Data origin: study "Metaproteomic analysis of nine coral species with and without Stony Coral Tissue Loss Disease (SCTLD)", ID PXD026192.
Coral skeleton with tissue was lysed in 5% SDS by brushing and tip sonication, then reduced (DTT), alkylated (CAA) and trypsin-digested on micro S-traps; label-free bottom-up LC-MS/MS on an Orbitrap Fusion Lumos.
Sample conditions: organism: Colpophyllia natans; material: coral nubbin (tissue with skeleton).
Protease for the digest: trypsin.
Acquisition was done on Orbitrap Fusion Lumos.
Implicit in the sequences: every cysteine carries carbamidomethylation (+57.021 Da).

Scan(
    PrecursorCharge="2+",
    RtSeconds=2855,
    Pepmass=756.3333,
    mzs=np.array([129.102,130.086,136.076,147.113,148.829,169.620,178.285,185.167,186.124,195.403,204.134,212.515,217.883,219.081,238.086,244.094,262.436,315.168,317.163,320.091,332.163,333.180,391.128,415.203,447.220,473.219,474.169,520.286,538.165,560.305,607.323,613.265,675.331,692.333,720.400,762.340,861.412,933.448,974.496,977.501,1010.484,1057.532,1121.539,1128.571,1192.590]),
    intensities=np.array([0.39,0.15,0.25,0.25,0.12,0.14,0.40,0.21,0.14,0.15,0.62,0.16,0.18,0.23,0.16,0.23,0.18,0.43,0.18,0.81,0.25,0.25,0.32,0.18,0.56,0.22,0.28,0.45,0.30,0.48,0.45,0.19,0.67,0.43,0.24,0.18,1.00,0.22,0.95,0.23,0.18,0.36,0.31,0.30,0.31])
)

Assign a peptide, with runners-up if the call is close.
DGM(+15.99)AM(+15.99)LWDLNEGK [99%]

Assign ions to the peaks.
m/z 129.10: y1-H2O
m/z 130.09: y1-NH3
m/z 147.11: y1
m/z 186.12: y2-H2O
m/z 204.13: y2
m/z 219.08: M(+15.99)A internal
m/z 244.09: NE internal
m/z 315.17: y3-H2O
m/z 320.09: b3
m/z 332.16: AM(+15.99)L internal
m/z 333.18: y3
m/z 391.13: b4
m/z 447.22: y4
m/z 474.17: b5-CH4SO
m/z 538.17: b5
m/z 560.31: y5
m/z 675.33: y6
m/z 861.41: y7
m/z 974.50: y8
m/z 1057.53: y9-CH4SO
m/z 1121.54: y9
m/z 1128.57: y10-CH4SO

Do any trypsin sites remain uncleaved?
The peptide contains none.

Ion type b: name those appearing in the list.
b3, b4 and b5.